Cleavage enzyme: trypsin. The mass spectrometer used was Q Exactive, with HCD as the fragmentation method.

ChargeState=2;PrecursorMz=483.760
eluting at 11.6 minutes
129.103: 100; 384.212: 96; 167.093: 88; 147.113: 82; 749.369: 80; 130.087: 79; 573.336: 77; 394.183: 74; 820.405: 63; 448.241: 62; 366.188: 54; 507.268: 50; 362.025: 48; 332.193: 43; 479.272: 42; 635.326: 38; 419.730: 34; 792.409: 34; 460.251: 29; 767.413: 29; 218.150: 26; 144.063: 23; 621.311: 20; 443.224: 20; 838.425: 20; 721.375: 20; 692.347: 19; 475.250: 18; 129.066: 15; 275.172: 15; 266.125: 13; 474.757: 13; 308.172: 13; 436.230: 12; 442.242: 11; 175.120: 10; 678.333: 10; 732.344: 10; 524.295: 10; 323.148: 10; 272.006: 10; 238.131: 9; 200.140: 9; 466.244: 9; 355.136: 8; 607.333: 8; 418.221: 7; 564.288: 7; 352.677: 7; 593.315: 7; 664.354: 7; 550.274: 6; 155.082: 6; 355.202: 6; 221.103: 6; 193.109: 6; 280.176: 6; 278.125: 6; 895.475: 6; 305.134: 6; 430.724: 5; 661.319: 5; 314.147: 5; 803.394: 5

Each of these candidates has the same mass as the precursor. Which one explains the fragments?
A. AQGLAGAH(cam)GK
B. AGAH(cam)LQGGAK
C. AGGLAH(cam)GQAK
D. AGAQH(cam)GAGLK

Choice B, AGAH(cam)LQGGAK.

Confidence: 90%
Fragment matches:
147.113 → y1
218.150 → y2
275.172 → y3
332.193 → y4
460.251 → y5
573.336 → y6
767.413 → y7
384.212 → y7 2+
419.730 → y8 2+
895.475 → y9
448.241 → y9 2+
129.066 → b2
394.183 → b4
507.268 → b5
635.326 → b6
692.347 → b7
749.369 → b8
820.405 → b9
129.103 → y1-H2O
130.087 → y1-NH3
200.140 → y2-H2O
443.224 → y5-NH3
732.344 → b8-NH3
366.188 → a4
479.272 → a5
607.333 → a6
664.354 → a7
721.375 → a8
792.409 → a9
474.757 → parent-H2O 2+
475.250 → parent-NH3 2+
238.131 → internal AH(cam)-CO
266.125 → internal AH(cam)
280.176 → internal H(cam)L-CO
308.172 → internal H(cam)L
314.147 → internal QGGA
323.148 → internal GAH(cam)
436.230 → internal H(cam)LQ